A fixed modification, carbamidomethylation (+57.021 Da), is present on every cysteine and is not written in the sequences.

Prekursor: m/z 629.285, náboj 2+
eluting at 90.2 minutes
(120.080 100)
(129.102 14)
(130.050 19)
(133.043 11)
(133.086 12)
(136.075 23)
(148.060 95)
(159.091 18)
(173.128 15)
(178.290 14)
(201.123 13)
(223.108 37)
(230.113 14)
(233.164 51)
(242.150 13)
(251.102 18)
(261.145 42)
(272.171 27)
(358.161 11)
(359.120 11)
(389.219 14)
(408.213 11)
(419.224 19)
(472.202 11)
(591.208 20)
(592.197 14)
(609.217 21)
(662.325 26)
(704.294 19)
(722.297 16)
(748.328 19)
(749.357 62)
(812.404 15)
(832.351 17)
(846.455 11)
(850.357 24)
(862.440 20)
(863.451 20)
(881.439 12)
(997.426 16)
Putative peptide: SYNDELQFLE (firm, 99%)
Modifications: none; Formula: C56H80N12O21; Theoretical neutral mass: 1256.5561 Da; Share of listed intensity explained: 58%; Bonds covered: 6 of 9; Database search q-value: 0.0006; Protein match: RNA-splicing ligase RtcB homolog (RTCB, Q9Y3I0); Residues: 4-13; Taxon: Homo sapiens; Cleavage: one end was not made by the enzyme; Order taken from the database: S1-Y2, N3-E5
Peak identities:
immonium F: 120.080
y1-H2O: 130.050
immonium Y: 136.075
y1: 148.060
a2: 223.108
int(LQ): 242.150
b2: 251.102
y2: 261.145
int(DEL): 358.161
int(NDE): 359.120
int(LQF): 389.219
y3: 408.213
int(NDEL): 472.202
b5-H2O: 591.208
b5-NH3: 592.197
b5: 609.217
b6-H2O: 704.294
b6: 722.297
b7-H2O: 832.351
b7: 850.357
b8: 997.426

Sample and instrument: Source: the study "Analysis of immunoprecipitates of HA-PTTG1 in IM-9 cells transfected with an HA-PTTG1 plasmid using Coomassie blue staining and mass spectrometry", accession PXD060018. Taxon: Homo sapiens. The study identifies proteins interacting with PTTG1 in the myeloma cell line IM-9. The sample was digested using trypsin. Instrument used: LTQ Orbitrap. Fragmentation used: HCD.